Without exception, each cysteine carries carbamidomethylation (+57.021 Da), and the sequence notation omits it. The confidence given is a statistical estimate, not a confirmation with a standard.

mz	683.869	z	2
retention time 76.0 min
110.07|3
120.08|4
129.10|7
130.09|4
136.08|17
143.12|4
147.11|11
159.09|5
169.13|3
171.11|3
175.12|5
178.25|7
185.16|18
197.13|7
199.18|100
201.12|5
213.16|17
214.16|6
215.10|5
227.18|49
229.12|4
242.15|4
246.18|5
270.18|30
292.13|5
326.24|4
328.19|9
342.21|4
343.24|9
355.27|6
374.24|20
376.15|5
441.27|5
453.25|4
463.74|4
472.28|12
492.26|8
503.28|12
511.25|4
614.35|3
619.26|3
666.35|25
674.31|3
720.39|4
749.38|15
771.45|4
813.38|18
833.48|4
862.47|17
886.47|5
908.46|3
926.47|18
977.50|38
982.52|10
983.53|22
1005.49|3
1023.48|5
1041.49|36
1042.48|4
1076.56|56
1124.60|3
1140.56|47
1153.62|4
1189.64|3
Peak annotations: 147.11 is y1 +K, 374.24 is y4 +GGI, 503.28 is y5 +E, 666.35 is y6 +Y, 813.38 is y7 +M(ox), 926.47 is y8 +L, 463.74 is y8^2+, 1041.49 is y9 +D, 1140.56 is y10 +V, 227.18 is b2 +LI, 326.24 is b3 +V, 441.27 is b4 +D, 129.10 is y1-H2O, 130.09 is y1-NH3, 749.38 is y7-CH4SO, 862.47 is y8-CH4SO, 908.46 is y8-H2O, 977.50 is y9-CH4SO, 1023.48 is y9-H2O, 1076.56 is y10-CH4SO, 1189.64 is y11-CH4SO, 199.18 is a2, 143.12 is int GI-CO, 171.11 is int GI, 185.16 is int IV-CO, 201.12 is int DL-CO, 213.16 is int IV, 215.10 is int VD, 229.12 is int DL, 328.19 is int IVD, 376.15 is int DLM(ox), 136.08 is immonium Y
Sequence: LIVDLM(ox)YEGGIK
How sure: 0.99
Molecular formula: C62H103N13O19S | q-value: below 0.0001 | Order not shown by the fragments: G9-I11
Another precursor seems to contribute: QLYQLEFTPVK, 2+, precursor 683.37. Ions: 242.15 is b2, 246.18 is y2, 343.24 is y3, 720.39 is y6, 833.48 is y7, 1124.60 is y9

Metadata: Biological source: Moorella thermoacetica ATCC 39073. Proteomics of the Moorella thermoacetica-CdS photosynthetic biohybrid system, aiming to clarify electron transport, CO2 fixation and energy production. The sample: strain: ATCC 39073. Peptides were generated by digestion with trypsin. Precursors were fragmented using HCD; instrument: Orbitrap Fusion Lumos.